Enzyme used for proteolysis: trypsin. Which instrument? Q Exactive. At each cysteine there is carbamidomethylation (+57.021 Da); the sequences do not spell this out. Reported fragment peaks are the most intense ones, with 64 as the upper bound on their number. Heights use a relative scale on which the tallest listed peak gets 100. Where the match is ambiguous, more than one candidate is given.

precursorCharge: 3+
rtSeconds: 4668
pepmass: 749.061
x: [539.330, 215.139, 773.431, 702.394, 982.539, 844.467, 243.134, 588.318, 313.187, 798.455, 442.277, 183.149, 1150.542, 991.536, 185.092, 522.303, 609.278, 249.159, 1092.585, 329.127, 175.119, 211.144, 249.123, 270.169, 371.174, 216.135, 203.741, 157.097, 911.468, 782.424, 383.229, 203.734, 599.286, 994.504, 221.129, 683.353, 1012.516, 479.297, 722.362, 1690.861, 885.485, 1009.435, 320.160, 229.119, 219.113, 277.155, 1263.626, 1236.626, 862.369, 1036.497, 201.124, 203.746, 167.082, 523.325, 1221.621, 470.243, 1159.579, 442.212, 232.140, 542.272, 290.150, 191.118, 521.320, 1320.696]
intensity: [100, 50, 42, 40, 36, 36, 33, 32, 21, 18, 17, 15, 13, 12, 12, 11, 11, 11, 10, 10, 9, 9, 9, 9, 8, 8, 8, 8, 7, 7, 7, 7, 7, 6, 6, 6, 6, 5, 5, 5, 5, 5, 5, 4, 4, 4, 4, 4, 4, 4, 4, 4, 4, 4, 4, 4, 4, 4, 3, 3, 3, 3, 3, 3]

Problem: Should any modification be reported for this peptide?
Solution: None.

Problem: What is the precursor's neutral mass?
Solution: A neutral mass of 2244.161 Da follows from (m/z − 1.00728) × 3.

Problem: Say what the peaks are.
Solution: y5 (588.318), y7 +PL (798.455), y8 +S (885.485), y9 +P (982.539), b2 +IY (277.155), b4 +QH (542.272), b8 (1036.497), b9 +N (1150.542), b10 +I (1263.626), a2 (249.159)

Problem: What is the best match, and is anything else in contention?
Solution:
1. IYQHPPWNNIPSPLPACIK	very high, 99%

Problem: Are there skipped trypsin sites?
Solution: None were missed.

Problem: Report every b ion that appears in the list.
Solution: b2, b4, b8, b9 and b10.

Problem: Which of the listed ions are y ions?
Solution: y5, y7, y8 and y9.